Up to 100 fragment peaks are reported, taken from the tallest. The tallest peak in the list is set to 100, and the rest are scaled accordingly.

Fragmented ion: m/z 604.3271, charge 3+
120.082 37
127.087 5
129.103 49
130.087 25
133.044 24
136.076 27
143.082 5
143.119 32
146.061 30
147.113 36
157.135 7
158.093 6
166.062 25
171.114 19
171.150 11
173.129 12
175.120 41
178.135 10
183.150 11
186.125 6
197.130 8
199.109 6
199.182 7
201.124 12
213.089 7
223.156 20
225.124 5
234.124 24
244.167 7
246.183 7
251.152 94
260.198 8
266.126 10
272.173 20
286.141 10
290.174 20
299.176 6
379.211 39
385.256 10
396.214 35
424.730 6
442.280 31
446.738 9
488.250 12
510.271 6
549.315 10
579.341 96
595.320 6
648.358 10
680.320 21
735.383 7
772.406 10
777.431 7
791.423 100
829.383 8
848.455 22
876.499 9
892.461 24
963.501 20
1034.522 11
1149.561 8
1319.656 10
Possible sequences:
1. LHQLGLDAATPDHGPIR, 0.99
Modifications: none | Chemical formula: C79H127N25O24 | Mass error: +6.0 ppm | Cleavages seen: 13 of 16
Explained peaks:
ion	m/z
y7	791.423
y5	579.341
b2	251.152
y1	175.120
b3	379.211
y7 2+	396.214
internal LG-CO	143.119
y4	442.280
y8	892.461
b8	848.455
y9	963.501
y5 2+	290.174
a2	223.156
internal LG	171.114
y10	1034.522
y3	385.256
y15-NH3 2+	772.406
y13	1319.656
internal HQ	266.126
b5	549.315
internal GLD	286.141
y8 2+	446.738
y11	1149.561
internal PD	213.089
b7	777.431
b8 2+	424.730
y1-NH3	158.093
internal TP	199.109
internal AA	143.082

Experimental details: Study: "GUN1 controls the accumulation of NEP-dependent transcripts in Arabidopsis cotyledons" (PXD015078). Organism(s): Arabidopsis thaliana. The sample: strain: Col-0; genotype: wild type; material: seedlings (cotyledons); treatment: lincomycin; time: 6 days after sowing; extract: soluble protein fraction. Digestion enzyme: trypsin. The measurements were made on Q Exactive.